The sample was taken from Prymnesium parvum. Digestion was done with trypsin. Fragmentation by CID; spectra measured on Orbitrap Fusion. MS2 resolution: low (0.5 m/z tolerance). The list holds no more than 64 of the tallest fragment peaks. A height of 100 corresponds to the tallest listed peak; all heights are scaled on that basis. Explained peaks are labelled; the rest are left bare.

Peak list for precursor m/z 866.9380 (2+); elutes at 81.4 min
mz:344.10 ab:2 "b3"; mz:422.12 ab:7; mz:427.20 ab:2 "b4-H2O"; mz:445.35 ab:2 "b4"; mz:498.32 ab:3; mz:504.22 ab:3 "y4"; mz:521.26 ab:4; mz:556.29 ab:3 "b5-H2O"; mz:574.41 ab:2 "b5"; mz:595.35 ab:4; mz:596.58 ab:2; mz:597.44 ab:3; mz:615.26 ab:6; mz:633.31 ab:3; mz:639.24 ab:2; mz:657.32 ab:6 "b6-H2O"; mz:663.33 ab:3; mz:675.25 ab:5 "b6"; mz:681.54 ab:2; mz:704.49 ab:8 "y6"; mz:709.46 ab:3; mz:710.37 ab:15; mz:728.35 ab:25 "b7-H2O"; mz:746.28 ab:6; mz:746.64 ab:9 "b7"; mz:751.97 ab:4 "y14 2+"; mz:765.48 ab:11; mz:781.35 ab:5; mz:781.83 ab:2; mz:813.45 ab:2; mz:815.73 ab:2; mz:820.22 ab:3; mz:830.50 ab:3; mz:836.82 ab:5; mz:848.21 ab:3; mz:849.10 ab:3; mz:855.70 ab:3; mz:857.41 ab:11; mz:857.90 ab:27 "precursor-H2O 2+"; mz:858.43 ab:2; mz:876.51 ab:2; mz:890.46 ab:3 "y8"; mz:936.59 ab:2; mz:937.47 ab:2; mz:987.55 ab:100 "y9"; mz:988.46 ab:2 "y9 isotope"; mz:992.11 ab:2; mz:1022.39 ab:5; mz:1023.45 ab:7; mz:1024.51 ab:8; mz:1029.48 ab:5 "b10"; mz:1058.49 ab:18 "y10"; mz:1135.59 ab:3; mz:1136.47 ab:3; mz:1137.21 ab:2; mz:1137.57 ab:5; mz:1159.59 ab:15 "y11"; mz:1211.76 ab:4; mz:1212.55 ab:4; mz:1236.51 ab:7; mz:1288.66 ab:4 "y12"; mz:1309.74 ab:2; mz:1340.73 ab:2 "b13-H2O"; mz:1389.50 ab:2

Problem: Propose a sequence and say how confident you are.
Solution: MVLTETAPGETVESIR
Conf.: 0.99

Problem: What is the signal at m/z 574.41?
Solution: The signal at m/z 574.41 is annotated b5: the first 5 residues (MVLTE), charge 1+.